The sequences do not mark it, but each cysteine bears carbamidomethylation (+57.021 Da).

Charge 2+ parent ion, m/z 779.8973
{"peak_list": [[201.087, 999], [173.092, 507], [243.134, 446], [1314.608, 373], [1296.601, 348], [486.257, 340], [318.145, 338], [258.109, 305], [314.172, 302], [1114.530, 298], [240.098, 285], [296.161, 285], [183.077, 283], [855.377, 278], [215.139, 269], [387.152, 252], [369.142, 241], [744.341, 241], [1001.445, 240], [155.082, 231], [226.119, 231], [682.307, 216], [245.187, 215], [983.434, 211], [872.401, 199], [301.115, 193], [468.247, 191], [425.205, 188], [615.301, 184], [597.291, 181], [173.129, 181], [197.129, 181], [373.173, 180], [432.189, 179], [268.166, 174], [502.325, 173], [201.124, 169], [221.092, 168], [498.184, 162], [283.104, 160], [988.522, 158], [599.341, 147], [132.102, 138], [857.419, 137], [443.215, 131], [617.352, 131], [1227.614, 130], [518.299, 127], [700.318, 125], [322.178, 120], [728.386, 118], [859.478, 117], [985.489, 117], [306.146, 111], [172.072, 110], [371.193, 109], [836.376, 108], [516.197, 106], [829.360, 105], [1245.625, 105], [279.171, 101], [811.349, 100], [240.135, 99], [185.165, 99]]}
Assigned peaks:
132.102,y1 +L
245.187,y2 +L
502.325,y4 +KE
617.352,y5 +D
859.478,y7 +EL
988.522,y8 +E
1245.625,y10 +EQ
201.087,b2 +EA
314.172,b3 +L
443.215,b4 +E
700.318,b6 +QE
829.360,b7 +E
1314.608,b11
599.341,y5-H2O
1227.614,y10-H2O
183.077,b2-H2O
296.161,b3-H2O
425.205,b4-H2O
682.307,b6-H2O
811.349,b7-H2O
1296.601,b11-H2O
173.092,a2
215.139,internal LE-CO
240.098,internal EQ-H2O
243.134,internal LE
258.109,internal EQ
369.142,internal EQE-H2O
371.193,internal LEQ
373.173,internal DKE
387.152,internal EQE
486.257,internal ELDK
516.197,internal EQEE
Peptide: EALEQEELDKELL [99%]
Modifications: none; Calculated mass: 1557.7774 Da; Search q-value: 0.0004; Protein's organism: Caenorhabditis elegans; Order taken from the database: E1-A2, K10-E11

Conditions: Origin (species): Caenorhabditis elegans. Sample details: strain: syp-4::ha(ie29); gfp::cosa-1(meIs8); genotype: HA-tagged SYP-4, GFP-tagged COSA-1; material: meiotic nuclei from germline; time: young adult (48 hours after L1); medium: peptone-enriched nematode growth medium with E. coli OP50; treatment: bait: anti-HA antibody (SYP-4::HA); extract: anti-HA immunoprecipitation, in-gel digestion. enzyme=chymotrypsin.